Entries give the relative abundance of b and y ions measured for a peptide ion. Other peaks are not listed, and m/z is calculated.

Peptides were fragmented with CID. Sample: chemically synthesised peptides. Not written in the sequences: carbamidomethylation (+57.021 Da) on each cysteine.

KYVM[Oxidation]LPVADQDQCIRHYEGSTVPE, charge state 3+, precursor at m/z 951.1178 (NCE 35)
292.166 1 b2
326.180 1 b5++
344.182 1 y3
374.707 1 b6++
391.234 1 b3
424.241 1 b7++
445.229 1 y4
517.273 1 b9++
532.261 1 y5
538.269 1 b4
581.302 1 b10++
589.283 1 y6
644.320 1 y11++
651.353 2 b5
718.325 1 y7
724.335 1 y12++
748.406 1 b6
788.365 2 y13++
839.402 2 b14++
845.878 4 y14++
847.475 2 b7
881.389 1 y8
909.907 4 y15++
917.453 3 b15++
918.512 4 b8
967.421 1 y16++
985.982 3 b16++
1018.448 1 y9
1033.539 3 b9
1052.474 1 y18++
1067.514 3 b17++
1101.000 4 y19++
1132.035 3 b18++
1157.542 3 y20++
1160.546 3 b19++
1161.597 1 b10
1174.549 2 y10
1204.062 1 b20++
1231.060 4 y21++
1254.586 6 b21++
1276.624 2 b11
1280.594 4 y22++
1287.633 1 y11
1304.120 100 b22++
1352.646 1 b23++
1362.126 2 y23++
1404.683 1 b12
1447.663 1 y12
1564.713 1 b13
1575.722 1 y13
1677.797 1 b14
1690.749 1 y14
1818.807 1 y15

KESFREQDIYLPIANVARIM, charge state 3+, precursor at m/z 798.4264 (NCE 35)
258.145 1 b2
263.142 1 y2
295.178 1 y5++
324.677 1 b5++
345.177 1 b3
352.200 1 y6++
389.198 1 b6++
419.243 2 y3
444.260 1 y8++
453.227 1 b7++
490.281 7 y4
492.245 1 b4
492.787 12 y9++
510.741 7 b8++
549.329 4 y10++
567.283 10 b9++
589.349 3 y5
630.860 1 y11++
648.815 23 b10++
687.402 1 y12++
703.392 12 y6
705.357 100 b11++
744.916 1 y13++
753.883 8 b12++
774.429 15 y7
777.389 1 b6
808.945 1 y14++
810.425 2 b13++
845.944 12 b14++
873.466 1 y15++
887.513 6 y8
902.965 3 b15++
905.448 1 b7
951.517 1 y16++
952.499 9 b16++
984.566 65 y9
988.018 4 b17++
1020.474 2 b8
1066.068 5 b18++
1068.567 4 y18++
1097.650 5 y10
1122.610 4 b19++
1133.089 10 y19++
1133.559 10 b9
1260.713 2 y11
1296.622 3 b10
1373.797 1 y12
1409.706 11 b11
1488.824 1 y13
1506.759 1 b12
1619.843 1 b13
1690.880 1 b14

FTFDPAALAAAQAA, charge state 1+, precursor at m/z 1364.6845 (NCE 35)
431.225 1 y5
502.262 1 y6
511.219 1 b4
615.346 3 y7
679.309 1 b6
686.383 2 y8
750.346 4 b7
757.420 3 y9
854.473 8 y10
863.430 14 b8
934.467 18 b9
969.500 1 y11
1005.504 24 b10
1076.541 32 b11
1116.568 1 y12
1204.600 56 b12
1275.637 100 b13

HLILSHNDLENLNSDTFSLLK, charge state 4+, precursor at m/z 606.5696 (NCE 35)
187.144 1 y3++
239.163 1 b4++
251.150 4 b2
260.197 4 y2
304.194 1 y5++
310.831 1 b8+++
351.208 4 b6++
354.718 3 y6++
364.234 2 b3
373.281 4 y3
391.540 4 b10+++
408.230 5 b7++
412.232 2 y7++
429.554 6 b11+++
455.748 6 y8++
460.313 12 y4
465.743 7 b8++
467.249 35 b12+++
477.318 2 b4
505.263 30 b13+++
512.769 21 y9++
522.285 21 b9++
534.274 61 b14+++
564.350 3 b5
572.616 6 b15+++
586.807 38 b10++
607.381 1 y5
620.643 1 y16+++
626.333 2 y11++
643.828 100 b11++
649.653 11 y17+++
684.332 3 b18+++
687.348 5 y18+++
690.854 1 y12++
700.370 75 b12++
701.409 13 b6
708.429 24 y6
722.027 5 b19+++
757.392 25 b13++
759.722 23 b20+++
762.737 1 y20+++
800.908 2 b14++
804.909 1 y14++
815.452 1 b7
823.456 24 y7
858.421 5 b15++
861.931 1 y15++
908.945 3 b16++
910.488 26 y8
930.460 1 y16++
930.479 1 b8
973.976 1 y17++
982.479 1 b17++
1024.531 16 y9
1030.518 1 y18++
1043.563 1 b9
1082.537 4 b19++
1139.079 1 b20++
1172.606 1 b10
1286.649 1 b11

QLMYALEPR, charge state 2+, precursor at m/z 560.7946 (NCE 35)
175.119 31 y1
242.150 16 b2
272.172 89 y2
293.171 1 y5++
373.190 18 b3
374.703 12 y6++
401.214 100 y3
440.223 15 y7++
496.765 5 y8++
514.298 76 y4
536.254 20 b4
585.336 100 y5
607.291 9 b5
720.375 13 b6
748.399 53 y6
849.417 16 b7
879.439 48 y7
946.470 9 b8
992.523 1 y8

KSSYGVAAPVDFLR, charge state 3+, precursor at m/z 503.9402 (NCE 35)
175.119 1 y1
216.134 1 b2
218.139 1 y3++
262.129 1 b5++
275.653 1 y4++
288.203 1 y2
303.166 1 b3
311.663 2 b6++
325.187 1 y5++
347.182 13 b7++
373.713 100 y6++
382.701 46 b8++
409.232 12 y7++
431.227 7 b9++
435.271 3 y3
444.751 6 y8++
466.230 3 b4
480.761 5 b10++
494.285 4 y9++
523.251 2 b5
538.275 3 b11++
550.298 14 y4
604.327 1 y11++
611.809 1 b12++
622.320 11 b6
649.367 6 y5
668.351 1 b13++
691.359 1 y13++
693.357 26 b7
746.420 67 y6
764.394 44 b8
817.457 4 y7
861.446 1 b9
888.494 2 y8
960.515 1 b10
1075.542 1 b11
1207.647 1 y11
1222.610 1 b12

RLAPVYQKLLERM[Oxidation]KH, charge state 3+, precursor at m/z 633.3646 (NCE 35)
216.107 1 y3++
269.179 1 b5++
270.192 1 b2
284.172 1 y2
294.158 1 y4++
341.230 1 b3
350.711 1 b6++
414.740 1 b7++
415.221 1 y6++
431.207 1 y3
438.282 1 b4
471.763 1 y7++
478.787 1 b8++
535.329 6 b9++
535.811 6 y8++
537.351 5 b5
587.308 2 y4
591.872 2 b10++
599.840 2 y9++
656.393 1 b11++
681.372 1 y10++
700.414 3 b6
716.351 2 y5
730.906 1 y11++
734.443 2 b12++
779.432 1 y12++
807.961 2 b13++
828.473 5 b7
829.435 6 y6
871.493 1 y14++
872.009 100 b14++
942.519 2 y7
956.568 2 b8
1069.652 1 b9
1070.614 1 y8
1182.736 1 b10
1198.672 1 y9
1311.778 1 b11
1467.879 1 b12

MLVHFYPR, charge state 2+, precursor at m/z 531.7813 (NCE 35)
175.119 4 y1
241.133 1 b4++
245.132 27 b2
272.172 12 y2
314.667 1 b5++
344.200 10 b3
360.185 95 y5++
396.199 2 b6++
409.719 100 y6++
435.235 44 y3
466.261 24 y7++
481.259 29 b4
582.303 98 y4
628.328 25 b5
719.362 94 y5
791.391 15 b6
818.431 43 y6
888.444 2 b7
931.515 4 y7

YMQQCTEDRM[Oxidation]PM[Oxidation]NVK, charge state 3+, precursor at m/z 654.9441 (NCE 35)
246.181 1 y2
254.133 1 y4++
295.111 7 b2
302.660 1 y5++
360.224 1 y3
376.177 1 y6++
423.170 6 b3
454.228 4 y7++
507.260 1 y4
511.742 8 y8++
551.228 28 b4
576.263 11 y9++
604.312 6 y5
606.742 3 b9++
626.787 17 y10++
680.260 2 b10++
706.802 23 y11++
711.259 3 b5
751.348 1 y6
770.831 41 y12++
812.307 1 b6
834.861 100 y13++
859.326 2 b13++
900.381 12 y14++
907.449 2 y7
908.860 3 b14++
941.349 2 b7
1022.476 1 y8
1056.376 2 b8
1151.518 1 y9
1212.477 1 b9
1359.513 1 b10
1540.655 1 y12

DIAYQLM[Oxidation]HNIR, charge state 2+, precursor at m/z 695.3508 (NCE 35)
229.118 19 b2
288.203 6 y2
300.155 24 b3
400.216 2 y6++
402.246 23 y3
463.219 12 b4
464.245 9 y7++
539.305 53 y4
545.777 73 y8++
551.753 3 b9++
581.295 75 y9++
591.277 10 b5
608.295 2 b10++
637.837 46 y10++
686.340 100 y5
704.361 8 b6
799.424 57 y6
851.397 6 b7
927.483 59 y7
988.456 12 b8
1090.546 23 y8
1102.499 8 b9
1161.583 16 y9
1215.583 14 b10
1274.667 1 y10

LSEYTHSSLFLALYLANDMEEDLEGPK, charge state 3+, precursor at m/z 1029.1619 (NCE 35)
301.187 10 y3
330.166 3 b3
366.172 1 b6++
394.195 2 y7++
430.230 11 y4
453.204 7 b8++
524.237 1 y9++
543.314 6 y5
583.280 2 b10++
638.772 2 y11++
658.341 16 y6
674.290 4 y12++
675.340 21 b12++
730.832 21 y13++
731.336 21 b6
731.882 16 b13++
787.383 100 y7
812.364 4 y14++
813.414 39 b14++
818.368 9 b7
869.956 17 b15++
905.400 23 b8
905.475 23 b16++
916.426 40 y8
960.967 5 y17++
962.496 20 b17++
1018.484 12 b9
1020.010 12 b18++
1034.501 1 y18++
1047.466 27 y9
1085.530 15 b19++
1091.043 5 y19++
1150.051 28 b20++
1162.493 20 y10
1165.552 28 b10
1214.573 4 b21++
1276.536 67 y11
1278.636 24 b11
1347.573 36 y12
1349.674 23 b12
1378.660 1 y24++
1393.149 27 b24++
1421.660 20 b25++
1443.181 6 y25++
1460.657 16 y13
1462.758 12 b13
1623.721 5 y14
1625.821 16 b14
1736.805 1 y15
1809.942 2 b16

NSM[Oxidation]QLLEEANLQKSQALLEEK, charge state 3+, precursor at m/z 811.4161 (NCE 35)
276.155 4 y2
316.187 1 y5++
349.118 4 b3
405.198 3 y3
459.251 3 y8++
477.176 5 b4
518.282 4 y4
523.298 7 y9++
587.327 2 y10++
590.260 11 b5
631.366 5 y5
643.869 3 y11++
700.891 16 y12++
702.403 10 y6
703.344 9 b6
736.409 18 y13++
758.377 5 b13++
800.931 20 y14++
801.893 14 b14++
830.462 3 y7
832.387 3 b7
865.452 62 y15++
865.923 62 b15++
901.441 3 b16++
917.494 12 y8
921.994 100 y16++
961.430 3 b8
978.536 52 y17++
1014.525 4 b18++
1032.467 3 b9
1045.589 3 y9
1116.083 30 y19++
1146.510 2 b10
1159.599 2 y20++
1173.647 2 y10
1259.594 2 b11
1286.731 1 y11
1387.652 1 b12
1471.812 1 y13
1515.747 1 b13
1602.779 1 b14
1729.897 1 y15